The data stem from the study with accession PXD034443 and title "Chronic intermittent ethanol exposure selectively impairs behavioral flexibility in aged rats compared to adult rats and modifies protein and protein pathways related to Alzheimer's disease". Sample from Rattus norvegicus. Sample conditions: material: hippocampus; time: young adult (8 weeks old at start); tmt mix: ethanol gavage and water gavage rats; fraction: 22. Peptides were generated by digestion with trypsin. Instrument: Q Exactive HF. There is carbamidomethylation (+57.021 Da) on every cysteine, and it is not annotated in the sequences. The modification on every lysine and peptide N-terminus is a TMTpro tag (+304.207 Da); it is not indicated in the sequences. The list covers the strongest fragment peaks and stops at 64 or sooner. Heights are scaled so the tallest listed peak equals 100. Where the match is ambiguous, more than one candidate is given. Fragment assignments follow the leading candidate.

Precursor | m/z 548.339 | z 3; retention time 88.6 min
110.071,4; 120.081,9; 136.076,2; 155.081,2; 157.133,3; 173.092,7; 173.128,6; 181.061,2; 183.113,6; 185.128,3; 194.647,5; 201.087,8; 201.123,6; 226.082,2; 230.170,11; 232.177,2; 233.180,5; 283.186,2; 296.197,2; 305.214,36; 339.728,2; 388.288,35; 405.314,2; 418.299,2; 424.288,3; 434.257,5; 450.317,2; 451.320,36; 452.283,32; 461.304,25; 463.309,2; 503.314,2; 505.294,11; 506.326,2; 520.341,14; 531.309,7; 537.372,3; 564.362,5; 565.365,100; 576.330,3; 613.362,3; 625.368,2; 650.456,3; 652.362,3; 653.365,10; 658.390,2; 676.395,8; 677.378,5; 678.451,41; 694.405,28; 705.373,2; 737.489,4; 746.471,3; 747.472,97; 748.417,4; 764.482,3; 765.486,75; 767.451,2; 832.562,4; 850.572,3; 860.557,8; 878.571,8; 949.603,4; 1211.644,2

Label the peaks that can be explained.
| m/z | ion |
|---|---|
| 451.32 | y1 |
| 283.19 | y2++ |
| 694.41 | y3 |
| 452.28 | b1 |
| 565.37 | b2 |
| 678.45 | b3 |
| 765.49 | b4 |
| 878.57 | b5 |
| 949.60 | b6 |
| 676.40 | y3-H2O |
| 677.38 | y3-NH3 |
| 748.42 | y4-NH3 |
| 531.31 | y7-NH3++ |
| 747.47 | b4-H2O |
| 860.56 | b5-H2O |
| 424.29 | a1 |
| 537.37 | a2 |
| 650.46 | a3 |
| 737.49 | a4 |
| 850.57 | a5 |
| 157.13 | internal-LA-CO |
| 173.09 | internal-AE-CO |
| 173.13 | internal-LS-CO |
| 183.11 | internal-LS-H2O |
| 185.13 | internal-LA |
| 201.09 | internal-AE |
| 201.12 | internal-LS |
| 120.08 | immonium F |
| 305.21 | tag ion |

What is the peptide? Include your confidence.
FLLSLAENK
Confidence: 0.99

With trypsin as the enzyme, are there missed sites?
No missed cleavages.

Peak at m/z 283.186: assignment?
m/z 283.186 is labelled y2++, which refers to the last 2 residues (NK), charge 2+.

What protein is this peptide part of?
C-Maf-inducing protein (Cmip, A0A0G2JYB9), residues 560 to 568.

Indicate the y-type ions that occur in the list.
y1, y2 and y3.